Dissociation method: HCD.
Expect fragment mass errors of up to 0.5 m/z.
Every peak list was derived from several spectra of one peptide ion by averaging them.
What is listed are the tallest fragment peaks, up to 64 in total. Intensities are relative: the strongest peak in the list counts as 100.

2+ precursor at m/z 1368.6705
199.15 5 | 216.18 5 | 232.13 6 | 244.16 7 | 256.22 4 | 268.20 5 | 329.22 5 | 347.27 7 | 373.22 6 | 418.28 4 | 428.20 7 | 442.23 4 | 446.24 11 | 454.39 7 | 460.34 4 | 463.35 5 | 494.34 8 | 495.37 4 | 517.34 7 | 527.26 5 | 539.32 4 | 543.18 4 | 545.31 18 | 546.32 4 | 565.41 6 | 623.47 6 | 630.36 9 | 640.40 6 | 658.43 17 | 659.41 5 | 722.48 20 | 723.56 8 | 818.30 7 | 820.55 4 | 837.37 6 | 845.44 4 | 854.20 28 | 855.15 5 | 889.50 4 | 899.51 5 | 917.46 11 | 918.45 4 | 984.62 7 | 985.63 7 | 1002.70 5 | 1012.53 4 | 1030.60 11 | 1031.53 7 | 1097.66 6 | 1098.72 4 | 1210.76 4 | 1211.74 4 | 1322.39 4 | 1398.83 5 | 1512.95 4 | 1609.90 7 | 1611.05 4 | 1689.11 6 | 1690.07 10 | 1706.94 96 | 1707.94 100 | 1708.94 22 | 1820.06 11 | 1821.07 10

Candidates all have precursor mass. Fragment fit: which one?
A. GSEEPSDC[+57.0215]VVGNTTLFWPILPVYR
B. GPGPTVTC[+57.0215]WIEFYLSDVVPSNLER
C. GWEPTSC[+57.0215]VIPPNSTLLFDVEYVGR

Answer: C

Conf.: 0.99
Marked peaks: 216.18: a2, 232.13: y2, 244.16: b2, 373.22: b3, 442.23: a4, 494.34: y4, 623.47: y5, 630.36: a6, 640.40: b6-18, 658.43: b6, 659.41: b6 iso1, 722.48: y6, 723.56: y6 iso1, 818.30: b7, 837.37: y7, 854.20: y15^2, 889.50: a8, 899.51: b8-18, 917.46: b8, 918.45: b8 iso1, 984.62: y8, 1012.53: b9-18, 1030.60: b9, 1031.53: b9 iso1, 1097.66: y9, 1098.72: y9 iso1, 1210.76: y10, 1398.83: y12, 1512.95: y13, 1609.90: y14, 1611.05: y14 iso1, 1706.94: y15, 1707.94: y15 iso1, 1820.06: y16, 1821.07: y16 iso1